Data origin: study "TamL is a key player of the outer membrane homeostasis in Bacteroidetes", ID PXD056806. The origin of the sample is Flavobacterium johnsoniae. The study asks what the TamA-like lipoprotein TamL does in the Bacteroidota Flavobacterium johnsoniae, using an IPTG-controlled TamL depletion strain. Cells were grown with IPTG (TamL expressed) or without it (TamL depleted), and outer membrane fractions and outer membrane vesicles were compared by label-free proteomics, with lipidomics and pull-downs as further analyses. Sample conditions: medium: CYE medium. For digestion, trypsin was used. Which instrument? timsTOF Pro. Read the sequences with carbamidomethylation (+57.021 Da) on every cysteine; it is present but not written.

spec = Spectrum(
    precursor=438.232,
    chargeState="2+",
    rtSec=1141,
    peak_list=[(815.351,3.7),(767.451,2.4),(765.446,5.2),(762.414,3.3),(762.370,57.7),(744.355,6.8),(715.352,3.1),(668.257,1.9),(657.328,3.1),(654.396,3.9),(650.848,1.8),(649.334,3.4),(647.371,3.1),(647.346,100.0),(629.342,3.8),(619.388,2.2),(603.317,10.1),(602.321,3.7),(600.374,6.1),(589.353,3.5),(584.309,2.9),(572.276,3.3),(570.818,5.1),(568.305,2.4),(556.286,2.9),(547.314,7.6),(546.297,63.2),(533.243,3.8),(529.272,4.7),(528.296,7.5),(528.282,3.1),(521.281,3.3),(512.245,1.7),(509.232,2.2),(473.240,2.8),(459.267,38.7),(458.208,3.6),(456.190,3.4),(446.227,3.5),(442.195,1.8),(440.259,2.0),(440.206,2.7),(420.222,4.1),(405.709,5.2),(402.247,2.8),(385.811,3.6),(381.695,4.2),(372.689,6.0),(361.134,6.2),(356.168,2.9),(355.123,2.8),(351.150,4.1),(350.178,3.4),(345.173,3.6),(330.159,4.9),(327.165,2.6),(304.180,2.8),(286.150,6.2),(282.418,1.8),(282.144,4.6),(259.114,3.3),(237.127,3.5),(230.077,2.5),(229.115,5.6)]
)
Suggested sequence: LDTSGVAGR (firm)
Mods: none; Calculated monoisotopic mass: 874.4508 Da; Matched intensity: 65%; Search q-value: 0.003; Source protein: Small ribosomal subunit protein uS12 (rpsL, A5FMY5); Peptide ends: one end was not made by the enzyme; Residues whose order the peaks leave open: V6-R9
Explained peaks:
- b2, 229.115
- y3-NH3, 286.150
- b3, 330.159
- int. TSGV, 345.173
- int. DTSG, 361.134
- y8-H2O 2+, 372.689
- y8 2+, 381.695
- y4, 402.247
- y5, 459.267
- y6-H2O, 528.282
- y6-NH3, 529.272
- y6, 546.297
- y7-H2O, 629.342
- y7, 647.346
- y8-H2O, 744.355
- y8, 762.370